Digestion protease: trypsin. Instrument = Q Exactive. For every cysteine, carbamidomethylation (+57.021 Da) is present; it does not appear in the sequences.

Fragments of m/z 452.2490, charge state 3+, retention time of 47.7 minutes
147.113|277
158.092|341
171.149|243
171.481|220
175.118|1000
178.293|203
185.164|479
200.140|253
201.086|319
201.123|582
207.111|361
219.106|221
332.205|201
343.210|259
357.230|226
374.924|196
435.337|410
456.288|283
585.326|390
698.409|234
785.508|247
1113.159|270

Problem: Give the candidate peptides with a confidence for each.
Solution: AESAAQVIELAPR - 99%

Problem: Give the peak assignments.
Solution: 175.118 = y1; 343.210 = y3; 456.288 = y4; 585.326 = y5; 698.409 = y6; 201.086 = b2; 158.092 = y1-NH3

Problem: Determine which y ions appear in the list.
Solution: y1, y3, y4, y5 and y6.

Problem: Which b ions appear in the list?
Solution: b2.